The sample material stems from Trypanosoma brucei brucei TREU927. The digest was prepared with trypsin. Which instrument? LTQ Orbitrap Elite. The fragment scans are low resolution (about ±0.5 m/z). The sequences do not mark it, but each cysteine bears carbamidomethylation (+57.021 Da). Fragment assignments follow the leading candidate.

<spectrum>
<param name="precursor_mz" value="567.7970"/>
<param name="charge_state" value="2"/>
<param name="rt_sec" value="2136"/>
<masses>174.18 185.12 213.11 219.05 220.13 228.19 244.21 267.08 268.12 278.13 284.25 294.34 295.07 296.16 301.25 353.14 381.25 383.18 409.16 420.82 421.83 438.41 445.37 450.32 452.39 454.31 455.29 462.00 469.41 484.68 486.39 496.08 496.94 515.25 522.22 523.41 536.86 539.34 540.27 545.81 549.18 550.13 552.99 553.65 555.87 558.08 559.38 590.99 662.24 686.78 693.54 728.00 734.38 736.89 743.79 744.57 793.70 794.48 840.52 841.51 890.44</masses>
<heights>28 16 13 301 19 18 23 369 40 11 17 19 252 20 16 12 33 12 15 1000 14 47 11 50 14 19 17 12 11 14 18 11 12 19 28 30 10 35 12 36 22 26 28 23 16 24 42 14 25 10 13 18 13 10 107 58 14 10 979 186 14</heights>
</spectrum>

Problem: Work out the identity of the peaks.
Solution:
244.21 y2
743.79 y7
840.52 y8
420.82 y8 2+
295.07 b2
267.08 a2
841.51 y8 iso1

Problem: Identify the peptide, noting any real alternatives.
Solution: YMPDITIGPK
Reliability: 0.98
Close rivals: none

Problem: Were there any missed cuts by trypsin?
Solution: The peptide contains none.

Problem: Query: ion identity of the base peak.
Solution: That peak, m/z 420.82, is y8 2+: the last 8 residues (PDITIGPK), charge 2+.

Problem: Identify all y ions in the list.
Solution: y2, y7 and y8.

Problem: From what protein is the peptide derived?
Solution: Uncharacterized protein (Tb09.160.4750, Q38ET1), residues 91 to 100.